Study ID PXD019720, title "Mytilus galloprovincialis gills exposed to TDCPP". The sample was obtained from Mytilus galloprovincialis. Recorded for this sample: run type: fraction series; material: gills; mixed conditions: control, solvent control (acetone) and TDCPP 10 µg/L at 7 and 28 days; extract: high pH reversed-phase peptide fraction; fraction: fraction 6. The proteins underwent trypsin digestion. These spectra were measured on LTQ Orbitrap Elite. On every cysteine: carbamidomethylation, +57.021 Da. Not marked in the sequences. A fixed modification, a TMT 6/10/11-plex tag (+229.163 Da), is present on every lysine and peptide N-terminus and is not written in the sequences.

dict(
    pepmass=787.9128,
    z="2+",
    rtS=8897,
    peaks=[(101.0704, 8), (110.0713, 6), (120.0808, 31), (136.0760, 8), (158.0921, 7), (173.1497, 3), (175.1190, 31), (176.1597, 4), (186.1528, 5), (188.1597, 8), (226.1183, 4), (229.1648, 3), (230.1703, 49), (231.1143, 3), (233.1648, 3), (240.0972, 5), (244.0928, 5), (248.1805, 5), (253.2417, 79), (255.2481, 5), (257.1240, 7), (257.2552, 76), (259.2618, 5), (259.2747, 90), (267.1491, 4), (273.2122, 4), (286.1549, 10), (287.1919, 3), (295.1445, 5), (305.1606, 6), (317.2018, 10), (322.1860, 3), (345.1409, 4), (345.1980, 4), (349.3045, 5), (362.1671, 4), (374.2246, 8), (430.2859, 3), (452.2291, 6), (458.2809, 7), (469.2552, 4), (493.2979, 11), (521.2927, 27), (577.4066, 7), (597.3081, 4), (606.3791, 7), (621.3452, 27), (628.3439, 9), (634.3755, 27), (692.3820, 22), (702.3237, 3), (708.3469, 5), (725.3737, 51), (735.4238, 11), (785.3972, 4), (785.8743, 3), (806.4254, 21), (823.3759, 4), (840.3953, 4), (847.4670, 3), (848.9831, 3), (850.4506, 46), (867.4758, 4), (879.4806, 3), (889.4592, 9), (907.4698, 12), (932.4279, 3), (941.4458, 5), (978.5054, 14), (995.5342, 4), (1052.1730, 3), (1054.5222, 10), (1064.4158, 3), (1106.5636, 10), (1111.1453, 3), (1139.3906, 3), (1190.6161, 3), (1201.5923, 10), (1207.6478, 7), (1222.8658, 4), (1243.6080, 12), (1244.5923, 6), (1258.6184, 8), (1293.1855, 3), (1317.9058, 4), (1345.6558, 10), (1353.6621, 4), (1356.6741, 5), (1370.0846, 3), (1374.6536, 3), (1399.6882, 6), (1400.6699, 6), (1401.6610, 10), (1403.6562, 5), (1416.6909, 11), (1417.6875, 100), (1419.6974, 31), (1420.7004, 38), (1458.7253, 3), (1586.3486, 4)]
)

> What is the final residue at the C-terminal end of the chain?
Arginine, i.e. R.

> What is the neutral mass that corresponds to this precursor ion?
By the relation M = (m/z − 1.00728) × 2, M is 1573.811 Da.

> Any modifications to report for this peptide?
The answer is no.

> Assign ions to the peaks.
{"y(5)": 725.3737, "tag ion": 230.1703, "b(6)": 850.4506, "y(1)": 175.1190, "imm(F)": 120.0808, "b(4)": 634.3755, "b(3)": 521.2927, "b(7)": 978.5054, "a(3)": 493.2979, "b(5)": 735.4238, "y(9)": 1201.5923, "y(8)": 1054.5222, "b(1)": 317.2018, "b(8)": 1106.5636, "y(10)": 1258.6184, "imm(Q)": 101.0704, "b(2)": 374.2246, "y(1)-NH3": 158.0921, "a(4)": 606.3791, "y(3)-NH3": 452.2291, "y(2)-NH3": 305.1606, "y(5)-NH3": 708.3469, "y(7)": 941.4458, "y(3)": 469.2552, "y(6)-NH3": 823.3759, "internal TDQ": 345.1409, "y(4)": 597.3081, "y(6)": 840.3953, "y(2)": 322.1860}

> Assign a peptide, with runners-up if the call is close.
SGFITDQQFFR (confident)

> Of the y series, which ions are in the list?
y1, y2, y3, y4, y5, y6, y7, y8, y9 and y10.